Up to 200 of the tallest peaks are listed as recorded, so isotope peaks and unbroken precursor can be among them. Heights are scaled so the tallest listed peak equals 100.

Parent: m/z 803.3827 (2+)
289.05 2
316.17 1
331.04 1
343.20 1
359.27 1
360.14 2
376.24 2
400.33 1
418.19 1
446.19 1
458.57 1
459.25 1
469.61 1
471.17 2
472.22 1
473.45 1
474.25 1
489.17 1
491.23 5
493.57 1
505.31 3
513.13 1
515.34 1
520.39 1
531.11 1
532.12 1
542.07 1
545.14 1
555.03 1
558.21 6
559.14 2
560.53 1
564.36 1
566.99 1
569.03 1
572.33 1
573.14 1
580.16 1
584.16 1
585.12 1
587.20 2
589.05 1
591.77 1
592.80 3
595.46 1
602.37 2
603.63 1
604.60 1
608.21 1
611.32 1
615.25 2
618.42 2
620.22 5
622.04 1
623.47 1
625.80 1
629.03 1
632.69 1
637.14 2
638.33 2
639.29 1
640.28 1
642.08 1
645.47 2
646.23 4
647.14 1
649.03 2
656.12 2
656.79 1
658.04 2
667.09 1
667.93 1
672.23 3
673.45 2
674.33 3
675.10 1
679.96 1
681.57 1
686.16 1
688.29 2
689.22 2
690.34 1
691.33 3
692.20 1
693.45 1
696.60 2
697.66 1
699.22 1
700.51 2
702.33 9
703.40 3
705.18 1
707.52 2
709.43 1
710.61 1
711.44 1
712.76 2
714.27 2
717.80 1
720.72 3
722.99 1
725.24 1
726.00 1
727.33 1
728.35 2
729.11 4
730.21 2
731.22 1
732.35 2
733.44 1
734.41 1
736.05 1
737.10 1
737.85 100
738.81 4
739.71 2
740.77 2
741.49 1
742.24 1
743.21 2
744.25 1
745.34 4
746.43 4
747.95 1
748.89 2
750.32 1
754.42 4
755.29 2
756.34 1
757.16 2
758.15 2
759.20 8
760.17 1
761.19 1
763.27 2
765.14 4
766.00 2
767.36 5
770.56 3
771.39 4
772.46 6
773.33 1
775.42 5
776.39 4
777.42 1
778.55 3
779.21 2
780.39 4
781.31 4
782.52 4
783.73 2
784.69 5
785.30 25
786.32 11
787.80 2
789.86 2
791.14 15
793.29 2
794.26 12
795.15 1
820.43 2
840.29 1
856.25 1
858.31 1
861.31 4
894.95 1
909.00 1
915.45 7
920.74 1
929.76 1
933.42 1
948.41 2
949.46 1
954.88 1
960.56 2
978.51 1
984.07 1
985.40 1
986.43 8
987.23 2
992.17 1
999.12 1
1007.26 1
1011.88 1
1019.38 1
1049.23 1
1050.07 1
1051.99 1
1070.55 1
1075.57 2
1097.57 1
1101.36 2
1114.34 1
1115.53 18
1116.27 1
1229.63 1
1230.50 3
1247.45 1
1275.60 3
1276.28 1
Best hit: [TMT6plex]-LDEAQEAEC[Carbamidomethyl]QAL (secure)
Modified residues: a TMT 6/10/11-plex tag on the N-terminus and carbamidomethylation on C9
Formula: C63[13C]4H109N16[15N]O26S
Theoretical neutral mass: 1604.7555 Da
Error: -2.9 ppm
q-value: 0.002
Protein: Serine/threonine-protein kinase TAO3 (Taok3, Q53UA7)
Protein's organism: Rattus norvegicus
Neutral mass: 1604.751 Da
Cleavage: one end was not made by the enzyme
Order not fixed by the main ion series: L1-E3, Q10-L12
What each peak is: [(491.23, "y4"), (587.20, "b3"), (620.22, "y5"), (674.33, "y6-NH3"), (691.33, "y6"), (692.20, "y6 isotope"), (794.26, "precursor-H2O++"), (820.43, "y7"), (915.45, "b6"), (948.41, "y8"), (949.46, "y8 isotope"), (986.43, "b7"), (987.23, "b7 isotope"), (1115.53, "b8"), (1275.60, "b9")]

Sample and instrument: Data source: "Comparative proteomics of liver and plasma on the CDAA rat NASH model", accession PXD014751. The sample derives from Rattus norvegicus. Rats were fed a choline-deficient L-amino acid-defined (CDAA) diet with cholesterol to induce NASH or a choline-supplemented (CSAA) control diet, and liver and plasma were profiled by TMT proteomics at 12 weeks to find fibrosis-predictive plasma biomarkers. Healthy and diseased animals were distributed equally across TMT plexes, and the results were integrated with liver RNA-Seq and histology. Sample conditions: strain: Han Wistar (RjHan:WI); time: 12 weeks on diet; diet: CDAA and CSAA animals mixed in one TMT plex. The sample was digested using trypsin. Fragment spectra were generated by CID and measured on Orbitrap Fusion Lumos. MS2 resolution: low (0.5 m/z tolerance).